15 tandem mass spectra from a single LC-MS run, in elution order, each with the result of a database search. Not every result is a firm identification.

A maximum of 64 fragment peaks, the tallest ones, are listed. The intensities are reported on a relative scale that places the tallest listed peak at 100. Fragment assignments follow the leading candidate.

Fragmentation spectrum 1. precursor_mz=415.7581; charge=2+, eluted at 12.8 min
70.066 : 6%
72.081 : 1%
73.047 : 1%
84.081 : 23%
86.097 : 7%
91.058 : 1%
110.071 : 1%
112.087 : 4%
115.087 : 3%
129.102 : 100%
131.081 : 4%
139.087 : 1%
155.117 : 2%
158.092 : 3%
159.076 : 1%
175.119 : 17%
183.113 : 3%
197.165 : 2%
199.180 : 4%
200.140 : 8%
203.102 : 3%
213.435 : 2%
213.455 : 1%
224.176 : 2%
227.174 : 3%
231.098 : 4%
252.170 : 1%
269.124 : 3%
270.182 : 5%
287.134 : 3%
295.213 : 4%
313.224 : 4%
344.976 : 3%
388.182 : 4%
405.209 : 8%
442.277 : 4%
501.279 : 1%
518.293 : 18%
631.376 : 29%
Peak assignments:
84.081 → K-17 immonium
86.097 → L/I immonium
112.087 → R-17 immonium
158.092 → y1-17
175.119 → y1
183.113 → b2-17
200.140 → b2
287.134 → y2-17
295.213 → b3-18
313.224 → b3
388.182 → y3-17
405.209 → y3
518.293 → y4
631.376 → y5
Call: AKLLTER
Posterior probability: 75%
Neutral mass: 829.502 Da

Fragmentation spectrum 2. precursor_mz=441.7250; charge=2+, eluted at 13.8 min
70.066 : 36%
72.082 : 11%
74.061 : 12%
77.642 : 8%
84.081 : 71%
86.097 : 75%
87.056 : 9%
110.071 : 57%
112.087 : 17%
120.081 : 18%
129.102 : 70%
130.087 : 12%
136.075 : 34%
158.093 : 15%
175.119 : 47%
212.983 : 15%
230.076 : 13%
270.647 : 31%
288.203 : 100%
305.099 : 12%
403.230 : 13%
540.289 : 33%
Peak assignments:
86.097 → L/I immonium
87.056 → a1
110.071 → H immonium
112.087 → R-17 immonium
158.093 → y1-17
175.119 → y1
230.076 → b2
270.647 → y4^2
288.203 → y2
403.230 → y3
540.289 → y4
Call: NDIHDLR
Posterior probability: 90%
Bond coverage: 5 of 6
Neutral mass: 881.435 Da

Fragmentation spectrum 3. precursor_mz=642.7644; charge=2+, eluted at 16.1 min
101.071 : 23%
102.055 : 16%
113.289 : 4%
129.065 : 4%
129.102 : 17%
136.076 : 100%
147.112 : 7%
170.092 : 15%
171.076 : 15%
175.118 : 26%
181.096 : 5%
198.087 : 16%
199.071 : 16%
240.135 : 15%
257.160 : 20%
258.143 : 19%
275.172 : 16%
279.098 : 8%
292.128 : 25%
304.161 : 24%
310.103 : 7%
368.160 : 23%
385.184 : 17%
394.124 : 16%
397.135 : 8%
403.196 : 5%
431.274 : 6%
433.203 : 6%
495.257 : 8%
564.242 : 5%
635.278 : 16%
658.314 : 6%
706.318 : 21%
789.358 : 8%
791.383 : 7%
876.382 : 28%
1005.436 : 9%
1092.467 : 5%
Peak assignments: no assignments
Call: no reliable match
Neutral mass: 1283.514 Da

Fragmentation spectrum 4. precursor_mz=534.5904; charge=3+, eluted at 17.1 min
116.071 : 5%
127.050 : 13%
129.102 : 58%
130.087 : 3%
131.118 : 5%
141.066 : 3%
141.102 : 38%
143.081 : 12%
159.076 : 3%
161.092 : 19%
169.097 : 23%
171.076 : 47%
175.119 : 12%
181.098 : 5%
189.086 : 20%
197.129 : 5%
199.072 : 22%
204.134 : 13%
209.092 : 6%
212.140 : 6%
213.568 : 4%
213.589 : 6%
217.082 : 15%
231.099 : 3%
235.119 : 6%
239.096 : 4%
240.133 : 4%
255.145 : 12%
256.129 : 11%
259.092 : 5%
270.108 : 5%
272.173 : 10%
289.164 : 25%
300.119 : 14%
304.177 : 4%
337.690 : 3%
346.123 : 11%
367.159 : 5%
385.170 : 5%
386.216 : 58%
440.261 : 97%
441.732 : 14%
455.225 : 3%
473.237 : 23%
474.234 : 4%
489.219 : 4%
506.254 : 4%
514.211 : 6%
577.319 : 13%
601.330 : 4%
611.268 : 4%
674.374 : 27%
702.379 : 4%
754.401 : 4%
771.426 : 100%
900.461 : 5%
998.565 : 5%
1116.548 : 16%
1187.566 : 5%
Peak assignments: no assignments
Call: not identified
Neutral mass: 1600.749 Da

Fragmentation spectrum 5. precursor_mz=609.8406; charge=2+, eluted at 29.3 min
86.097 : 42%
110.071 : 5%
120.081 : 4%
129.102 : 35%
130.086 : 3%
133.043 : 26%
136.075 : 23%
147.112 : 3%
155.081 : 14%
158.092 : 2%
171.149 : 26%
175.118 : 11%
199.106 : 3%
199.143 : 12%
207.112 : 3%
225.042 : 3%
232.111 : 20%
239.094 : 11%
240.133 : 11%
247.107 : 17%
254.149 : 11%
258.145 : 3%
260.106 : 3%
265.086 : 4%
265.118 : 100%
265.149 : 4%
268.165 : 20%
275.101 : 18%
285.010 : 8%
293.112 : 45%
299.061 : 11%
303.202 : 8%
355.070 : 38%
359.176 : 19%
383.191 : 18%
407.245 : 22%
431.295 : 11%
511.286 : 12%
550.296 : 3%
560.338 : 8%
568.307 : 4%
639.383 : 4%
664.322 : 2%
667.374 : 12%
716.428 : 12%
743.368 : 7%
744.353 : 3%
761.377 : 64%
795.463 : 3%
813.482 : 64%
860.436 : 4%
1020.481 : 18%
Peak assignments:
86.097 → L/I immonium
129.102 → y1-18
130.086 → y1-17
136.075 → Y immonium
147.112 → y1
155.081 → int. PG
240.133 → int. EK-18
254.149 → int. PGV
258.145 → int. EK
265.118 → a2
268.165 → int. IPG
275.101 → b2-18
293.112 → b2
303.202 → y3
383.191 → int. PGVE
407.245 → y8^2
431.295 → y4
511.286 → int. PGVEK
560.338 → y5
568.307 → int. PGVEKG
716.428 → y7
795.463 → y8-18
813.482 → y8
Call: EYIPGVEKGVK
Posterior probability: 98%
Bond coverage: 7 of 10
Neutral mass: 1217.667 Da
Probably mixed in: VVC[Carbamidomethyl]VPTSEATR, charge 2, m/z 609.81; its peaks: y1 175.118, b2 199.143, b3 359.176, y6 664.322, y7 761.377, y9 1020.481

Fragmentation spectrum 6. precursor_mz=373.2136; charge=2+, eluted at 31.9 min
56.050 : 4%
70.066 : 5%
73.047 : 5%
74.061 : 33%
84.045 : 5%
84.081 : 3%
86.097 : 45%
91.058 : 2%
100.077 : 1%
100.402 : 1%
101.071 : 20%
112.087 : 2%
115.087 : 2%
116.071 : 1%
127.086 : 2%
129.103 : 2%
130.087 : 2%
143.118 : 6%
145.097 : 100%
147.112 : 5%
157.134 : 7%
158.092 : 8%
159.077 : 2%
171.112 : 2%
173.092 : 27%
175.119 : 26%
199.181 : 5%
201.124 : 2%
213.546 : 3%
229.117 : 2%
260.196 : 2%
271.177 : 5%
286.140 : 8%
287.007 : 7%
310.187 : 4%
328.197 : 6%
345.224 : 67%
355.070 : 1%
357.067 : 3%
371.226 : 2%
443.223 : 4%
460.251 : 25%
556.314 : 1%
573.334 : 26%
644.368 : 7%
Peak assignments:
74.061 → a1
86.097 → L/I immonium
112.087 → R-17 immonium
143.118 → int. VA-28
145.097 → a2
158.092 → y1-17
171.112 → int. VA
173.092 → b2
175.119 → y1
201.124 → int. LD-28
229.117 → int. LD
286.140 → int. DVA
328.197 → y3-17
345.224 → y3
443.223 → y4-17
460.251 → y4
573.334 → y5
644.368 → y6
Call: TALDVAR
Posterior probability: 90%
Bond coverage: 5 of 6
Neutral mass: 744.413 Da

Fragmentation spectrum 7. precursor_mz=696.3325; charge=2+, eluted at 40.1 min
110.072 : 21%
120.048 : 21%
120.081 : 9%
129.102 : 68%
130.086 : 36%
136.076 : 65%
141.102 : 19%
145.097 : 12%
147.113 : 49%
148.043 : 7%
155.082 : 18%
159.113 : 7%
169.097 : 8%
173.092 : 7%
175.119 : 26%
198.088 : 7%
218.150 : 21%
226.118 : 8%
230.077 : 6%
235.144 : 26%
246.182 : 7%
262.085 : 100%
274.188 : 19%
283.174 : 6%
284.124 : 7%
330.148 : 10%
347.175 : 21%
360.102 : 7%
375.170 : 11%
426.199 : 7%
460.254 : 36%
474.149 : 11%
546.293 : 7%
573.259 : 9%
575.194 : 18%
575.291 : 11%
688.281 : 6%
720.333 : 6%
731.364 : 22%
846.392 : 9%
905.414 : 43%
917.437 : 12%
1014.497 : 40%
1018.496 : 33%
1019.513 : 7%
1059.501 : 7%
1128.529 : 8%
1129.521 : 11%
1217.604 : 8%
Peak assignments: no assignments
Call: no peptide assigned
Neutral mass: 1390.650 Da

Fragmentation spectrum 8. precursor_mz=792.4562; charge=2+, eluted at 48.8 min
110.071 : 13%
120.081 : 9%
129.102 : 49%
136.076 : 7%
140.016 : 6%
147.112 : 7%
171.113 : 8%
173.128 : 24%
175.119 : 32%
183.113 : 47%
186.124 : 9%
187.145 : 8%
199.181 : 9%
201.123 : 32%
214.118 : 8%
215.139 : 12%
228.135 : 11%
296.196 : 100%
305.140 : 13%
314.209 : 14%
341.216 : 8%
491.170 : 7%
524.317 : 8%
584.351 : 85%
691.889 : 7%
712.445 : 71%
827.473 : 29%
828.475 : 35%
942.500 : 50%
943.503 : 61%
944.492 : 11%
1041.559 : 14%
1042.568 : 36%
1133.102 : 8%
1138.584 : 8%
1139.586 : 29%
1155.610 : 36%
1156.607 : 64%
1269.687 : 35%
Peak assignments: no assignments
Call: no reliable match
Neutral mass: 1582.898 Da

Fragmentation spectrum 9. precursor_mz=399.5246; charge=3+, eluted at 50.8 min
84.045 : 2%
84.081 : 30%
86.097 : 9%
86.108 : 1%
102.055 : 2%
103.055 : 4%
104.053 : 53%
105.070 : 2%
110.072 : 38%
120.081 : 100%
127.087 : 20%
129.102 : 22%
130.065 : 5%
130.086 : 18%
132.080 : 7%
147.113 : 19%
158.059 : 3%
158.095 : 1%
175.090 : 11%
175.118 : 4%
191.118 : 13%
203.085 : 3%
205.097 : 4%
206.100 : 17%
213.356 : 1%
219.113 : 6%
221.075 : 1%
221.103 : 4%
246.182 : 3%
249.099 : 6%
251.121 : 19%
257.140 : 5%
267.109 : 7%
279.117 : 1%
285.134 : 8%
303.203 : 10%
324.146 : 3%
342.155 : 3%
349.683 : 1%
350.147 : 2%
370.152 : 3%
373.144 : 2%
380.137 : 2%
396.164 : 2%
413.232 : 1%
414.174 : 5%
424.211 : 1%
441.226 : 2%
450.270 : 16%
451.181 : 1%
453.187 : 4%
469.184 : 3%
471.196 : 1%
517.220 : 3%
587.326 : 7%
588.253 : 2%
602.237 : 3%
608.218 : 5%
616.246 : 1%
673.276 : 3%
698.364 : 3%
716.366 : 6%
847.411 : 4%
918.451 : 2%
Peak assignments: no assignments
Call: unidentified
Neutral mass: 1195.552 Da

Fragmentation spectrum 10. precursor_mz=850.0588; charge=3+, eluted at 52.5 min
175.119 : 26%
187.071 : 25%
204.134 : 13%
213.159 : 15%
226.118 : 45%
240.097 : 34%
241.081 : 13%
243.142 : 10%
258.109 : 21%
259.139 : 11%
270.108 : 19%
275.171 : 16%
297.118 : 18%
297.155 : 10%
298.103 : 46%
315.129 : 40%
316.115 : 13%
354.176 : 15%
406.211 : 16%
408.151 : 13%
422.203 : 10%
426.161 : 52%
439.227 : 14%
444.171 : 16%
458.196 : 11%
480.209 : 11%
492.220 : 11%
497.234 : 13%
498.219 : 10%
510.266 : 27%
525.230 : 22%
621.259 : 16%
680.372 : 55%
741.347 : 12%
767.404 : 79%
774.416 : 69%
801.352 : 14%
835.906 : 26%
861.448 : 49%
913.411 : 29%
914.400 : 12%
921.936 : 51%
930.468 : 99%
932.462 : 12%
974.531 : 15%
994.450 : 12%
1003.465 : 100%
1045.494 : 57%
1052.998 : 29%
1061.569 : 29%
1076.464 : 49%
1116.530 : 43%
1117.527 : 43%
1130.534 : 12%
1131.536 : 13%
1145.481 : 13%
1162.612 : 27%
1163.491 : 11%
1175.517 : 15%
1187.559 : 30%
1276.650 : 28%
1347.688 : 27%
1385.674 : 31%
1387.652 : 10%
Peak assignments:
175.119 → y1
187.071 → b2
240.097 → int. QE-18
258.109 → int. QE
259.139 → y2-17
297.118 → b3-18
298.103 → b3-17
315.129 → b3
422.203 → y3-17
426.161 → b4-18
439.227 → y3
444.171 → b4
458.196 → int. GDRE
492.220 → int. YGDR
510.266 → y4
525.230 → b5-18
680.372 → y6
767.404 → y7
835.906 → y15^2
913.411 → y17-17^2
921.936 → y17^2
930.468 → y8
994.450 → y18-18^2
1003.465 → y18^2
1045.494 → y9
1052.998 → y19^2
1116.530 → y10
1117.527 → y20^2
1145.481 → b10-18
1163.491 → b10
1187.559 → y11
1385.674 → y13
Call: EGQEVYGDREPTAADYSGLAYTR
Posterior probability: 98%
Bond coverage: 16 of 22
Neutral mass: 2547.155 Da

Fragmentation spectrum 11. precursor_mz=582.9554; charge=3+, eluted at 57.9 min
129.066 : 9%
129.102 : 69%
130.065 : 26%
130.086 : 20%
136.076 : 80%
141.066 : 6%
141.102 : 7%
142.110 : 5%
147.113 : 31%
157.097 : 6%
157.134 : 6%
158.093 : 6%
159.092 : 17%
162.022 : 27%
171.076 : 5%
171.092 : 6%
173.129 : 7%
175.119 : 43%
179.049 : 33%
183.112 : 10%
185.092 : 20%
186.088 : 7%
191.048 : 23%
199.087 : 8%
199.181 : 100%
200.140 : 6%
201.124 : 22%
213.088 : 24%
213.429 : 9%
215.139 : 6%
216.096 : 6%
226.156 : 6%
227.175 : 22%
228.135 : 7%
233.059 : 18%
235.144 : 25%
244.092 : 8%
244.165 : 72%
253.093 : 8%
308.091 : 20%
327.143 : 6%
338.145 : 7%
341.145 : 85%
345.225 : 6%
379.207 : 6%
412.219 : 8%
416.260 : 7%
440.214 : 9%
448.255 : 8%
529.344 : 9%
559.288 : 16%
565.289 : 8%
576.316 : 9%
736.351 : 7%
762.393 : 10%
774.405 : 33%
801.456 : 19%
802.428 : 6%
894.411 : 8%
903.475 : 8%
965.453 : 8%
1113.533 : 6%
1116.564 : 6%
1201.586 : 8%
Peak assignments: no assignments
Call: no peptide assigned
Neutral mass: 1745.844 Da

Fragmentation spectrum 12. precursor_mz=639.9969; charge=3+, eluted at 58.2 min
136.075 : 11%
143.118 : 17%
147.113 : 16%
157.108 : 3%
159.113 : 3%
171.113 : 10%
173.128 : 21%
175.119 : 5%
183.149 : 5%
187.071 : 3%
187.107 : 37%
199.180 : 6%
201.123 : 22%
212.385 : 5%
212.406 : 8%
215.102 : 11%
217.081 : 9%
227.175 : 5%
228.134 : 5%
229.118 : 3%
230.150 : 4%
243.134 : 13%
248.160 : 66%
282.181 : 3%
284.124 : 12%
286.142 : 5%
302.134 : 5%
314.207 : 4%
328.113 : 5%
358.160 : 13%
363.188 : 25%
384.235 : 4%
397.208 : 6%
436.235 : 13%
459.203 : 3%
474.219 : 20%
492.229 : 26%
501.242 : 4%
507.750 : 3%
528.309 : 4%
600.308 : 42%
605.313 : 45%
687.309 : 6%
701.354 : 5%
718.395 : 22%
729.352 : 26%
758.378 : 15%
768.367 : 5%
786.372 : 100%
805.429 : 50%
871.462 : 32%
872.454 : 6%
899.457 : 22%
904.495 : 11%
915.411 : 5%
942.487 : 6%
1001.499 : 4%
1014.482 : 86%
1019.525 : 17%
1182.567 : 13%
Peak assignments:
147.113 → y1
228.134 → b2
314.207 → int. ISL
358.160 → int. LED
384.235 → b3
501.242 → int. QRTD
507.750 → b9^2
600.308 → b5
701.354 → a6
729.352 → b6
758.378 → a7
768.367 → b7-18
786.372 → b7
871.462 → a8
899.457 → b8
904.495 → y8
1014.482 → b9
1019.525 → y9
Call: VQRTDEGIDISLLEDSK
Posterior probability: 95%
Bond coverage: 8 of 16
Neutral mass: 1916.969 Da

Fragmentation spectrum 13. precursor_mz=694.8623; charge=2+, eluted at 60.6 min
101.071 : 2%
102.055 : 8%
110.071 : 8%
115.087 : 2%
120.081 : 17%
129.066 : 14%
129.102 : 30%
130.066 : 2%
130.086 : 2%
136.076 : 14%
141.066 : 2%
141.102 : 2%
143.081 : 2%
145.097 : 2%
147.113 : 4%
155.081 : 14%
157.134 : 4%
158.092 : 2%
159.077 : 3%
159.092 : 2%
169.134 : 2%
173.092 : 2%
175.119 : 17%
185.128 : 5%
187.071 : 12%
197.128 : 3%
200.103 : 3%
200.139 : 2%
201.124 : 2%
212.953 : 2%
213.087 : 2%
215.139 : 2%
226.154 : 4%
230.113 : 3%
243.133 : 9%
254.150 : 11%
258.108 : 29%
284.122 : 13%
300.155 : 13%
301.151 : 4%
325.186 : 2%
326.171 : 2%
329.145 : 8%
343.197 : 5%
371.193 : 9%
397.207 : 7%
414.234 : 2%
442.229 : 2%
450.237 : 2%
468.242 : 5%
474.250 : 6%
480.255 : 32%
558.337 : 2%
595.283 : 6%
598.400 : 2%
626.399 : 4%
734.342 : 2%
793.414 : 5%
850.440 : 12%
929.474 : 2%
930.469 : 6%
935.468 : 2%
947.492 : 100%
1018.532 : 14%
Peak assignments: no assignments
Call: not identified
Neutral mass: 1387.710 Da

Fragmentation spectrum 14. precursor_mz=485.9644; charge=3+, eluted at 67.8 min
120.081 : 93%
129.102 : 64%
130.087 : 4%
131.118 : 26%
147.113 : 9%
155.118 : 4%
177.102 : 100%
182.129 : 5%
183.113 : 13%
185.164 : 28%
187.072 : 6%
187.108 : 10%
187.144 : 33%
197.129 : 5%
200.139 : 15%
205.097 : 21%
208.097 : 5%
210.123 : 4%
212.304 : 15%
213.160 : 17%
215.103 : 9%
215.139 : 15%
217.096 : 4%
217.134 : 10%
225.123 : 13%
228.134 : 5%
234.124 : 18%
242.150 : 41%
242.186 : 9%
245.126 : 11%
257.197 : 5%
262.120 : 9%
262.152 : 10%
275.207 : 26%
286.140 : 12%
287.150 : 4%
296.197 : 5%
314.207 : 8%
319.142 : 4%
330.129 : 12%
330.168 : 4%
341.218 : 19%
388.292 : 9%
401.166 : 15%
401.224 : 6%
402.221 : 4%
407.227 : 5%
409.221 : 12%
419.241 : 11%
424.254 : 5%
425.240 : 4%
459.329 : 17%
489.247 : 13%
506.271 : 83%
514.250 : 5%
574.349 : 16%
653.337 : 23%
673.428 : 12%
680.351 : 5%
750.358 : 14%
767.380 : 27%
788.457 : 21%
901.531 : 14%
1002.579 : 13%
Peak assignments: no assignments
Call: not identified
Neutral mass: 1454.871 Da
Several fragments fit a peptide of similar m/z: GFNFPFRS, charge 2, m/z 486.24; its peaks: b2 205.097, y2 262.152, b3 319.142, y3 409.221, y4 506.271, y5 653.337, y6 767.380

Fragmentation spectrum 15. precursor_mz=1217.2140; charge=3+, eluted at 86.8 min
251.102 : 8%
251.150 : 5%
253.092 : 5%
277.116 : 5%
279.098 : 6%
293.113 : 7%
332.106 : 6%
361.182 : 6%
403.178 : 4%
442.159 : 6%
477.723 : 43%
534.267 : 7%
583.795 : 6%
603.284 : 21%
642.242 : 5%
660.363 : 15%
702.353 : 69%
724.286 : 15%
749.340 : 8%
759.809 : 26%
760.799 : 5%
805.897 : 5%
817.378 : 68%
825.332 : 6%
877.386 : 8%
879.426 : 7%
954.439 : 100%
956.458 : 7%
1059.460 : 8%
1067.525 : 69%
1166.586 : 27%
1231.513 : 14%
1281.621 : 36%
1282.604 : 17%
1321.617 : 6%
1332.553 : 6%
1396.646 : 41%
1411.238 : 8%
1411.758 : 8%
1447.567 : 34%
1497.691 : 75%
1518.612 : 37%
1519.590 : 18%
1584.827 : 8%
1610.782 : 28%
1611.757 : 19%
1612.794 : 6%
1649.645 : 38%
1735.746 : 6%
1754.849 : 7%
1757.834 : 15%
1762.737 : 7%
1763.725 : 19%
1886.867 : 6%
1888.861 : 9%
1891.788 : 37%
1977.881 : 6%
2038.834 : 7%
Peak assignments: no assignments
Call: unassigned
Neutral mass: 3648.620 Da

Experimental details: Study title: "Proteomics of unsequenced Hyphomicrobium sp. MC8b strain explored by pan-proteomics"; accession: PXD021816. The specimen is from Hyphomicrobium sp. MC8b. The sample: strain: MC8b; material: cells; medium: mineral minimal medium; time: exponential phase; genome: PRJEB40967. Cleaved with trypsin. MS used: Q Exactive HF.